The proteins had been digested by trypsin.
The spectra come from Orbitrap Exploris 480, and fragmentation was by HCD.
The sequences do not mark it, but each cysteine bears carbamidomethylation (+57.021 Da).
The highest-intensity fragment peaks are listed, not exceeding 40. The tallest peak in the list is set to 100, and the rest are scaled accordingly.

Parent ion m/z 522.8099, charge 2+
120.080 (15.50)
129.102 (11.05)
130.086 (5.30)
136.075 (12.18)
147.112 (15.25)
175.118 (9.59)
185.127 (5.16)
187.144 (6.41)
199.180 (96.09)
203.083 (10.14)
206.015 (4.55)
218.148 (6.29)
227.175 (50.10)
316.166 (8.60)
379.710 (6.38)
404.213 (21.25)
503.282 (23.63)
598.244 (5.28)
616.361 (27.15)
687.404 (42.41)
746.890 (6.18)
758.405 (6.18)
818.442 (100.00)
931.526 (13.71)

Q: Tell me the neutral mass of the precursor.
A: The value is 1043.605 Da, the product of (m/z − 1.00728) and 2.

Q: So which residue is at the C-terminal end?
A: K = lysine.

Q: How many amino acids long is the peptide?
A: Length: 10 residues.

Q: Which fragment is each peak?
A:
y1-H2O	129.102
y1-NH3	130.086
y1	147.112
AL internal	185.127
a2	199.180
MA internal	203.083
y2	218.148
b2	227.175
LMA internal	316.166
y4	404.213
y5	503.282
y6	616.361
y7	687.404
y8	818.442
y9	931.526

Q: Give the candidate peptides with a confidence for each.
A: LLMALVGEAK (confidence 99%)

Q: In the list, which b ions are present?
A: b2.

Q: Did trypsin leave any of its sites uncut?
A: No.

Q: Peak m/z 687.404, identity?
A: m/z 687.404 represents y7, namely the last 7 residues (ALVGEAK), charge 1+.